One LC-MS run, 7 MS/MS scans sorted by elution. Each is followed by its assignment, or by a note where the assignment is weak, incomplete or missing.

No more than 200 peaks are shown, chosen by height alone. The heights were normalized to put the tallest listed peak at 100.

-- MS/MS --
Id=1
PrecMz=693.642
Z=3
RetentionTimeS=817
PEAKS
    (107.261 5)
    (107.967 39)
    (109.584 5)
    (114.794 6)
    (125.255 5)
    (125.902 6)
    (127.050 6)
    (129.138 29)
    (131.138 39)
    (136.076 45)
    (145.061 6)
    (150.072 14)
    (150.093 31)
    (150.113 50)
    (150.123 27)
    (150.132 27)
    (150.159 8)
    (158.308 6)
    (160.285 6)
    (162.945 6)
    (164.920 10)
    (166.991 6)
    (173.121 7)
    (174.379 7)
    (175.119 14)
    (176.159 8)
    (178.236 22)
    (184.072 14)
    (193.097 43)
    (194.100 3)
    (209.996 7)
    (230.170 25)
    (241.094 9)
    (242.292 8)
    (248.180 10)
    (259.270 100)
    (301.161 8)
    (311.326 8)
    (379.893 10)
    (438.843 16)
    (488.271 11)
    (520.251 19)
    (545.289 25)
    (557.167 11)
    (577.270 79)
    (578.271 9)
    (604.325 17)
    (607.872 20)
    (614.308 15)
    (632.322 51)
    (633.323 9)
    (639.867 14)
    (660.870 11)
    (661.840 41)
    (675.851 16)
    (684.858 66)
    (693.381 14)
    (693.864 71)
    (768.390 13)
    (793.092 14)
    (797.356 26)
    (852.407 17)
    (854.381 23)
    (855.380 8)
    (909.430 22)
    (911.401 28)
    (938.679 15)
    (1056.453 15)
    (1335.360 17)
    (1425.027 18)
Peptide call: no confident match

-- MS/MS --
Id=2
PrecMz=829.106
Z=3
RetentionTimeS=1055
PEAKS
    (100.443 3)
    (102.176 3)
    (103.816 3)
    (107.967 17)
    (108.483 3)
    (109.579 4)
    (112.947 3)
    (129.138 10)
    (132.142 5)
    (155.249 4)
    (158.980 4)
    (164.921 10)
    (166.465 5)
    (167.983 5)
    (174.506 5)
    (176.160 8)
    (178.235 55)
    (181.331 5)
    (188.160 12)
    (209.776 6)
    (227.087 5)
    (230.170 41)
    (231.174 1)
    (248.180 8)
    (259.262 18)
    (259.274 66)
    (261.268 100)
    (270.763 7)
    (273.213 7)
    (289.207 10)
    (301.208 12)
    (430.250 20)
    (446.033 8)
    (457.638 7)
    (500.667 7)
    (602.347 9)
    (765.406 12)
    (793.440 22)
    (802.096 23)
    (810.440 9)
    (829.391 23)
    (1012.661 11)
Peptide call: no confident match

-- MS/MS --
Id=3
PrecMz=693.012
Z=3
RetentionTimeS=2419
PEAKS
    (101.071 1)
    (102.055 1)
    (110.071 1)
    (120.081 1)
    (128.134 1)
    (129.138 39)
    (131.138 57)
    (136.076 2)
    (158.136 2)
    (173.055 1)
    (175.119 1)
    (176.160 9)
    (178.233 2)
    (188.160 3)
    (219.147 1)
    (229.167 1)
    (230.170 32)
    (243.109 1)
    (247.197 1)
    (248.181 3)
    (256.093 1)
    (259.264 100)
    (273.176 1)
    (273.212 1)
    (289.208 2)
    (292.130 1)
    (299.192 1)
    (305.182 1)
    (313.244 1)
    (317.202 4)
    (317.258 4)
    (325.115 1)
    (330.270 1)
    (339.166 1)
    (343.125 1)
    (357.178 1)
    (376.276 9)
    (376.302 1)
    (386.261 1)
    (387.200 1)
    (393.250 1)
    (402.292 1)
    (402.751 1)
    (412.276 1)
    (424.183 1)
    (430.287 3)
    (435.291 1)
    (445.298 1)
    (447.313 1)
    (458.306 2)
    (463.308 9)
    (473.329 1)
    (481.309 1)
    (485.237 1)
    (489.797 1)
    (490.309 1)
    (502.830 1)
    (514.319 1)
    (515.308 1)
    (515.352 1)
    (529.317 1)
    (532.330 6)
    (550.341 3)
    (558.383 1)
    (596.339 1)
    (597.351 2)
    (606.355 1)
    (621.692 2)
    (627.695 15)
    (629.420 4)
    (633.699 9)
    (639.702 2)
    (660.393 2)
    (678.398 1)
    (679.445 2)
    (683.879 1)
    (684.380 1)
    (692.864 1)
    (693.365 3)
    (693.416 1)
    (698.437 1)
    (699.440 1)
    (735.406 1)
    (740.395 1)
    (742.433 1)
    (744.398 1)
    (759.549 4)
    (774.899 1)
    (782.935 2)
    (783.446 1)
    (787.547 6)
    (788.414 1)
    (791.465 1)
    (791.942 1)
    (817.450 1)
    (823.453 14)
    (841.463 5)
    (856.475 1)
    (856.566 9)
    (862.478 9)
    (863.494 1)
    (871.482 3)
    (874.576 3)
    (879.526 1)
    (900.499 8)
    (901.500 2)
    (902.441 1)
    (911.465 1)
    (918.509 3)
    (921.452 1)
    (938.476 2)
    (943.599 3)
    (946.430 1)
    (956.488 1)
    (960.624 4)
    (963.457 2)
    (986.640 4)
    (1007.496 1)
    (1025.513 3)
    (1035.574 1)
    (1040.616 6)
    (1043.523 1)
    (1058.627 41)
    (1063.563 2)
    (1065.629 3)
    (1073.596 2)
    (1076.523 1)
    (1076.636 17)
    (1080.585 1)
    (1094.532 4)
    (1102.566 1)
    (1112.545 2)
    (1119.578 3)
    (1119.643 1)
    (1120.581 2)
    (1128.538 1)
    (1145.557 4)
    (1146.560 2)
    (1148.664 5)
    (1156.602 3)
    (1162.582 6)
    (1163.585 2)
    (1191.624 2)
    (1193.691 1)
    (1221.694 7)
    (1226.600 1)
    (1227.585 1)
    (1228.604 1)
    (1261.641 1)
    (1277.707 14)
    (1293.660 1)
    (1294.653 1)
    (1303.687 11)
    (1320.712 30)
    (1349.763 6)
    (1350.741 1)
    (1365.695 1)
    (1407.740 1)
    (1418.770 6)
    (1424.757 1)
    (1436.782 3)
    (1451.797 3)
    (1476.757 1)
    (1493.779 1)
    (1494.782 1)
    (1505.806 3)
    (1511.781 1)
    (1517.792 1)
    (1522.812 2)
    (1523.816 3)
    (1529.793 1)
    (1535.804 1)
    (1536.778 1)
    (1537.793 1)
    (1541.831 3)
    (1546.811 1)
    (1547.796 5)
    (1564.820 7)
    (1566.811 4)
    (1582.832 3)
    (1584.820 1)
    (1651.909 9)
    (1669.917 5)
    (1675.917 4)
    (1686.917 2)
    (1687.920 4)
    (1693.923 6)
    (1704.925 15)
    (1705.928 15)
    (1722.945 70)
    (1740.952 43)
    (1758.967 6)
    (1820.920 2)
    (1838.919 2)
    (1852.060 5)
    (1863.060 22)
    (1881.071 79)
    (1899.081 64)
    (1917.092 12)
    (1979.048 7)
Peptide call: [TMT6plex]-SLK[TMT6plex]S[Phospho]SDYQS[Phospho]SK[TMT6plex]
Confidence: 50%
Also possible: [TMT6plex]-SLK[TMT6plex]SS[Phospho]DYQS[Phospho]SK[TMT6plex] (35%)
The site of the modification is ambiguous.
Ion assignments for the first candidate: 101.071 immonium Q, 128.134 reporter ion, 129.138 reporter ion, 131.138 reporter ion, 136.076 immonium Y, 230.170 intact tag, 289.208 a1, 317.202 b1, 376.276 y1, 402.292 a2, 412.276 b2-H2O, 430.287 b2, 445.298 y2-H2O, 463.308 y2, 532.330 y3-H3PO4, 660.393 y4-H3PO4, 759.549 a3, 787.547 b3, 823.453 y5-H3PO4, 856.566 b4-H3PO4, 938.476 y6-H3PO4, 943.599 b5-H3PO4, 1025.513 y7-H3PO4, 1058.627 b6-H3PO4, 1156.602 b6, 1221.694 b7-H3PO4

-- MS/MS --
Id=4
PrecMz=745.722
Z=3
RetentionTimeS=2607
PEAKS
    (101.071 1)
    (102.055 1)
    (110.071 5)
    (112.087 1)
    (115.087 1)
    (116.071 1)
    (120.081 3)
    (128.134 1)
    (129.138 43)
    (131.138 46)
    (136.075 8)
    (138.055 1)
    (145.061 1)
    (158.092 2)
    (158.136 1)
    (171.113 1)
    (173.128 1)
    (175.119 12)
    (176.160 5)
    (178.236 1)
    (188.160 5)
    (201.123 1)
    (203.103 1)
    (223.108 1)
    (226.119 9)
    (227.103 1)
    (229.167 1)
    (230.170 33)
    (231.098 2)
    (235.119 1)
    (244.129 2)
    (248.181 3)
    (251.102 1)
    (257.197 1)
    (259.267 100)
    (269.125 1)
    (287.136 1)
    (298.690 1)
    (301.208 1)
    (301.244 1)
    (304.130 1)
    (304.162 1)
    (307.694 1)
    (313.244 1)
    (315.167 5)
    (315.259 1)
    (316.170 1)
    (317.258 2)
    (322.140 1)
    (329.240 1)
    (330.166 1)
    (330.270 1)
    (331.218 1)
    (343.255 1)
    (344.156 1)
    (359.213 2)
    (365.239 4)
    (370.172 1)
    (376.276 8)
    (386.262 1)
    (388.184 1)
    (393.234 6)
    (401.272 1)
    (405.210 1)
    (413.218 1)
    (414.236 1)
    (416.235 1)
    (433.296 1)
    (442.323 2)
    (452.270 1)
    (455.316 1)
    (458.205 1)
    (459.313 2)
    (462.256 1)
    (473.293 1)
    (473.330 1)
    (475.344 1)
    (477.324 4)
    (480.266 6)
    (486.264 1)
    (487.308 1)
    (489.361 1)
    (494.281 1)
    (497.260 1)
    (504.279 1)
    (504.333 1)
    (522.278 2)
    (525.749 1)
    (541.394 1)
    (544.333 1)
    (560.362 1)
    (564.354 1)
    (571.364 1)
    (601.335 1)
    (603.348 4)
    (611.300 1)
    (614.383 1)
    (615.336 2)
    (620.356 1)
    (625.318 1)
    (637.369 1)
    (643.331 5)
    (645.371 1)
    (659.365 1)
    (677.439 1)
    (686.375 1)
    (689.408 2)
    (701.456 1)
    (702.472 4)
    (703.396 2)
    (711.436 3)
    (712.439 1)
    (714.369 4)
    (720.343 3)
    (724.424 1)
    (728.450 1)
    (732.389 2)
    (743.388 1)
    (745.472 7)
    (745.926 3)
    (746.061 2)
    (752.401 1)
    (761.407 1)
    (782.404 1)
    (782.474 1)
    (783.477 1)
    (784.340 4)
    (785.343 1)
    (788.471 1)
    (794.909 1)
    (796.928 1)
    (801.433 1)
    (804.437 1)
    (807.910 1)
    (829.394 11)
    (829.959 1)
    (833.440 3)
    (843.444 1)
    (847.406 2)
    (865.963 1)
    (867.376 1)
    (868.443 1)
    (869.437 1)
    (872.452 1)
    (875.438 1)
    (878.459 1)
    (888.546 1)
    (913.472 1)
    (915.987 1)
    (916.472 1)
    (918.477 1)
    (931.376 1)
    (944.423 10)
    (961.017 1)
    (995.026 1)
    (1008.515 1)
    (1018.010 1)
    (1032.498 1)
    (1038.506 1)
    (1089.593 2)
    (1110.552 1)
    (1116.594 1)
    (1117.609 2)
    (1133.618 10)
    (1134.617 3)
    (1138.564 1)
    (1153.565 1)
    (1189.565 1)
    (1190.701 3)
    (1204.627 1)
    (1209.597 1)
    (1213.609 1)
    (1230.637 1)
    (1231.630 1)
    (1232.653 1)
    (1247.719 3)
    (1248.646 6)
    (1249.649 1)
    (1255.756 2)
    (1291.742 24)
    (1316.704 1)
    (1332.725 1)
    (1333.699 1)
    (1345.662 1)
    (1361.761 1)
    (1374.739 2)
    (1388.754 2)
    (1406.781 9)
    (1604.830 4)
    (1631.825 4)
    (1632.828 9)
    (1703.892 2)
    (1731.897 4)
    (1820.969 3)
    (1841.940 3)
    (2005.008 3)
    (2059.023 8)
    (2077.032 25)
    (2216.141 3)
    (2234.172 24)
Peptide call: no confident match

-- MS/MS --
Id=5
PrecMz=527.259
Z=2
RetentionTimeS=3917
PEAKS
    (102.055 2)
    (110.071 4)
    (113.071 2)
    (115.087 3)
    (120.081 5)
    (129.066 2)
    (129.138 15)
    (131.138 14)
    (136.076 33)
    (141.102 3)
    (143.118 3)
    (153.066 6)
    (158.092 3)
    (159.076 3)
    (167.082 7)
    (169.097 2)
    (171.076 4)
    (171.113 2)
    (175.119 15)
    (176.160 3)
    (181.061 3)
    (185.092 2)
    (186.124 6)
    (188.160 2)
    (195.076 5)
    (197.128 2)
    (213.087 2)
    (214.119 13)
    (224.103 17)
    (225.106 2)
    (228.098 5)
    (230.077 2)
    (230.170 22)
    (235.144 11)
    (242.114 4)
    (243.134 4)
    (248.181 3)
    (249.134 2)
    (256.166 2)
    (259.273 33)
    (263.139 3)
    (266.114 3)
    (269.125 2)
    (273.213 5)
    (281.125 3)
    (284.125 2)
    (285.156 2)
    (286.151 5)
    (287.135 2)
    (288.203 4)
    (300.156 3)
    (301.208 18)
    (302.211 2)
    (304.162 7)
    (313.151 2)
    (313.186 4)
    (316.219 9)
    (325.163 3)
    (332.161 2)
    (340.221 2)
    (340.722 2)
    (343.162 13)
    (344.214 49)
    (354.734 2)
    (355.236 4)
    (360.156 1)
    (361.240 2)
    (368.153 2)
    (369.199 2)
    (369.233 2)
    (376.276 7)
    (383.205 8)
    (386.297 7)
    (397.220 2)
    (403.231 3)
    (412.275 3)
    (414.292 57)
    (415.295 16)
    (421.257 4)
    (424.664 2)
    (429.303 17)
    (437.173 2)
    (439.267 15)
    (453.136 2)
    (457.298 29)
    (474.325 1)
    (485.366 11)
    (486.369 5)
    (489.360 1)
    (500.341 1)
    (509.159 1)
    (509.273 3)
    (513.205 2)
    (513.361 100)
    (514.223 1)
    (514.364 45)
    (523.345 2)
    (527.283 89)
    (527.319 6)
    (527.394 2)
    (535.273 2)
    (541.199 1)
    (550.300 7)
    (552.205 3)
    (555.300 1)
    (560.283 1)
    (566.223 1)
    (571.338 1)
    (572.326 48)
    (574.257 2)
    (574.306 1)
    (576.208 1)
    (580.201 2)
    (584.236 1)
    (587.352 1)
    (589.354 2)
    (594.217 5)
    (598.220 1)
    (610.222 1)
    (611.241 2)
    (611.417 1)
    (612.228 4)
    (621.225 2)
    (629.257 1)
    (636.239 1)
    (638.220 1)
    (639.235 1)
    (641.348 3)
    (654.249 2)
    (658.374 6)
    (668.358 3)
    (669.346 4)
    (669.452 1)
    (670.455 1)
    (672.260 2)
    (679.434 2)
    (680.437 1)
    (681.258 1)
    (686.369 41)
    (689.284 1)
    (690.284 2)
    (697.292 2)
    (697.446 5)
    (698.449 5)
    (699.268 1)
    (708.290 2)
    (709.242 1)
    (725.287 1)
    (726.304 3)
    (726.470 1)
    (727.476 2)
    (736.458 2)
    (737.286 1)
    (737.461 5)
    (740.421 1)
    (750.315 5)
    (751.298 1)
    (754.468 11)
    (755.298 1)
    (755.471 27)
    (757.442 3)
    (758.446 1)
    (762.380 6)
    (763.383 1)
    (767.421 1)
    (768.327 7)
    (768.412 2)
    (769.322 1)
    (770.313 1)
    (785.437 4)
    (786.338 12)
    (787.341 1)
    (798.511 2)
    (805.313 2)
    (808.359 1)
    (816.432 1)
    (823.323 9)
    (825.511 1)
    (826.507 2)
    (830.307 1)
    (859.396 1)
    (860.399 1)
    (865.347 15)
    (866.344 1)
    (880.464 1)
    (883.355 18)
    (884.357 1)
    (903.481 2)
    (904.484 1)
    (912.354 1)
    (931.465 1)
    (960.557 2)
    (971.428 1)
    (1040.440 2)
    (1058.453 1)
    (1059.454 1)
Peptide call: unknown

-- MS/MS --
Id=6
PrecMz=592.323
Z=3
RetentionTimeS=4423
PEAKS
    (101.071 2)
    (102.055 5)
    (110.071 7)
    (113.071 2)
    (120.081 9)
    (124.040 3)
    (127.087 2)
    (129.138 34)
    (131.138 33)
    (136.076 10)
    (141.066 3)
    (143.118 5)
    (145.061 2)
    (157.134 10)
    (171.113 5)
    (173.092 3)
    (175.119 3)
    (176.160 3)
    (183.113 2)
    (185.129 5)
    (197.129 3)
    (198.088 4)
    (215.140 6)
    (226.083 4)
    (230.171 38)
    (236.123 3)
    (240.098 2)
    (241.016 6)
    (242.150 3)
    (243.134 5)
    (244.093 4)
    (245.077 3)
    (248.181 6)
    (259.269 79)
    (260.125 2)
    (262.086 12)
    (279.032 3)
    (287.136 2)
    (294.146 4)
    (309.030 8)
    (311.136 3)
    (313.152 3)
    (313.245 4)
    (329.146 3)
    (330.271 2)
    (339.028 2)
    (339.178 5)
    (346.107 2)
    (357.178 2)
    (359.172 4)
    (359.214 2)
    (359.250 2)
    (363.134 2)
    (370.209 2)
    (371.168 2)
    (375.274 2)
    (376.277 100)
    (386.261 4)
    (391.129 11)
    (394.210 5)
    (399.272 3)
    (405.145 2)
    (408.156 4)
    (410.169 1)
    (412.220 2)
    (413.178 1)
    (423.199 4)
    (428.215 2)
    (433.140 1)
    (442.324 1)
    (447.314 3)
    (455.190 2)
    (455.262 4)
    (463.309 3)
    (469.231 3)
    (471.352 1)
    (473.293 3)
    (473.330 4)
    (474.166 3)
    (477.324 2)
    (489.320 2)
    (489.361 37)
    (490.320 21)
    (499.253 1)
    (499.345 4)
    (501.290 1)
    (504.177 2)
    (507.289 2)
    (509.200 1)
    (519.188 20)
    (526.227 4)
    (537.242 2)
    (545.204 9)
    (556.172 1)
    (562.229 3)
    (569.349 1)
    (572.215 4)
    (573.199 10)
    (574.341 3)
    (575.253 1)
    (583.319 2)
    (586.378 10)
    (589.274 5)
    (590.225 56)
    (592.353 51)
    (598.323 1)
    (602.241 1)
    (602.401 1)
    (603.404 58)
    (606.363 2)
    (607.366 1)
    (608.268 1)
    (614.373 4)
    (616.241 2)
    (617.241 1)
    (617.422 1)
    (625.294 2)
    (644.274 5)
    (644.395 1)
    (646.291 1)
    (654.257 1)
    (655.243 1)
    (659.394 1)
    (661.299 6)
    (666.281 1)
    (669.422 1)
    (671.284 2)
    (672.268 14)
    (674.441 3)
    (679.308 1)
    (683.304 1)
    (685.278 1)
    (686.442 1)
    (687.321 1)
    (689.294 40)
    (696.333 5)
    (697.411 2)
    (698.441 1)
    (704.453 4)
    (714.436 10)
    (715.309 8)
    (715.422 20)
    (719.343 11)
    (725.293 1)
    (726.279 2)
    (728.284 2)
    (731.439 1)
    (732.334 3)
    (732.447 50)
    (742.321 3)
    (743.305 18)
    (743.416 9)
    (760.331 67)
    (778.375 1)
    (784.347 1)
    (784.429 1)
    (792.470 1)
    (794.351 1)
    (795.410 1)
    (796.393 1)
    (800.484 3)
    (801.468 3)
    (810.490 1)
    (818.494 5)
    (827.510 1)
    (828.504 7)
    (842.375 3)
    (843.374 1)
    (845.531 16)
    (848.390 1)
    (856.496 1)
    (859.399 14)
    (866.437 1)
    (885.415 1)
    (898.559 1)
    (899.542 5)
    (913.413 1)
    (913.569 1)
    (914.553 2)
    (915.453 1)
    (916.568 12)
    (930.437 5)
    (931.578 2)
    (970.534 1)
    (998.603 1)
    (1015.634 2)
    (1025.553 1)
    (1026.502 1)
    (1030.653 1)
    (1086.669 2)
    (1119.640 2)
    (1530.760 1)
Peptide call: [Acetyl]-M[Oxidation]TNNILANLELNK[TMT6plex]
Confidence: 70%
Also possible: [Acetyl]-M[Oxidation]TNNILNALELNK[TMT6plex] (10%)
These differ by one swap of neighbours.
Ion assignments for the first candidate: 102.055 immonium E, 129.138 reporter ion, 131.138 reporter ion, 230.171 intact tag, 357.178 internal NLE, 359.250 y1-NH3, 376.277 y1, 405.145 b3, 428.215 internal ANLE, 455.190 b4-CH4SO, 455.262 internal NNIL, 473.293 y2-NH3, 490.320 y2, 519.188 b4, 586.378 y3-NH3, 603.404 y3, 714.436 y4-H2O, 715.422 y4-NH3, 732.447 y4, 828.504 y5-NH3, 845.531 y5, 866.437 b8-CH4SO, 913.413 b8-NH3, 930.437 b8, 1026.502 b9-NH3

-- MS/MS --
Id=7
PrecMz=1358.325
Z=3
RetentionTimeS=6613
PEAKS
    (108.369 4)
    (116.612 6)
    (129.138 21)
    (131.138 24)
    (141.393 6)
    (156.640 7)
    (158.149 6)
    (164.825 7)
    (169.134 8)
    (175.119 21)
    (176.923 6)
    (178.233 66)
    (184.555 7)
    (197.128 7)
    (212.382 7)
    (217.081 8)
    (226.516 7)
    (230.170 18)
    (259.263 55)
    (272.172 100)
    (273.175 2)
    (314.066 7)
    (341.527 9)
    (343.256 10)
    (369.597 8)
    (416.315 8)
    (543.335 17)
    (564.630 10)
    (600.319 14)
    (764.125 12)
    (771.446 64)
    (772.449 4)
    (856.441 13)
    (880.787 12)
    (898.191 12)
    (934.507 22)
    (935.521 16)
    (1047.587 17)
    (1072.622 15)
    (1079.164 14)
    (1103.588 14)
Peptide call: no peptide assigned

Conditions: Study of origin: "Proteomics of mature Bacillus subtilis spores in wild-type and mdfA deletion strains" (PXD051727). The biological material was derived from Bacillus subtilis PY79. The sample: strain: PY79; material: mature spores; extract: high pH reversed-phase peptide fraction; fraction: 2. Protein digestion was performed with trypsin. Note that the instrument was Orbitrap Fusion.